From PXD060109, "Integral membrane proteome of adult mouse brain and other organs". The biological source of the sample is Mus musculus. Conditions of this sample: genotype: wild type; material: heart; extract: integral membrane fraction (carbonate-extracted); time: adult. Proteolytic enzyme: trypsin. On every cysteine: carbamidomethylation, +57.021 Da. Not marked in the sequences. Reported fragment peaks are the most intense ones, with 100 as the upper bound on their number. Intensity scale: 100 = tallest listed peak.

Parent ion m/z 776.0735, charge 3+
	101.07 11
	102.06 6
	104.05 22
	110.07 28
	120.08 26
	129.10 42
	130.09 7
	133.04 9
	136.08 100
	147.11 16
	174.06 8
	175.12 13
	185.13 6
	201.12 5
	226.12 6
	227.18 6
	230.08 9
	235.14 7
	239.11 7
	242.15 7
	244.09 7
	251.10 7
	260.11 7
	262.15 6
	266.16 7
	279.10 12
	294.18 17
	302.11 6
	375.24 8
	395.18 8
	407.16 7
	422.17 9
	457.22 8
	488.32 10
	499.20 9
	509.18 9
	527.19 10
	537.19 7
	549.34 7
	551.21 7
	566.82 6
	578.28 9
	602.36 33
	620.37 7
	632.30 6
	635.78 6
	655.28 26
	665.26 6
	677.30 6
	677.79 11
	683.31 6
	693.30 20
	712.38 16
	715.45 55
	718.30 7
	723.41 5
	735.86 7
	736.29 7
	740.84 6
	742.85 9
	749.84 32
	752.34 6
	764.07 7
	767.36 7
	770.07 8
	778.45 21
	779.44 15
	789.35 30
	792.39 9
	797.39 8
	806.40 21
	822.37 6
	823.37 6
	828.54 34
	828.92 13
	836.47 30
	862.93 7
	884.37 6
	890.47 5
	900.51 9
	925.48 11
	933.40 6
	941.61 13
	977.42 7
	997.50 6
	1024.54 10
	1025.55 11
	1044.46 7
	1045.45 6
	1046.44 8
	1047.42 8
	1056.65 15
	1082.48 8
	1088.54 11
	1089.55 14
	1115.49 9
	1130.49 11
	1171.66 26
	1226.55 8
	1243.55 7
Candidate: (+42.01)-MESHKPSTSKDDLILNIISR 0.99
Theoretical neutral mass: 2325.1998 Da
Matched intensity: 40%
Bonds covered: 14 of 19
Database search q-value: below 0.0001
Source protein: Transmembrane protein 126A (Tmem126a, Q9D8Y1)
Position in protein: 1-20
Measured neutral mass: 2325.199 Da
Residues whose order the peaks leave open: E2-H4, S7-K10
Peak labels:
- imm E, 102.06
- imm M, 104.05
- imm H, 110.07
- b1, 174.06
- y1, 175.12
- y2, 262.15
- y3, 375.24
- y4, 488.32
- a4, 499.20
- b4-H2O, 509.18
- b4, 527.19
- b10++, 578.28
- y5, 602.36
- b11++, 635.78
- b5, 655.28
- b12++, 693.30
- y6, 715.45
- b13-H2O++, 740.84
- b13++, 749.84
- b6, 752.34
- prec-H2O+++, 770.07
- b14-H2O++, 797.39
- b14++, 806.40
- y7, 828.54
- y15++, 836.47
- b15++, 862.93
- y16++, 900.51
- y8, 941.61
- y9, 1056.65
- y10, 1171.66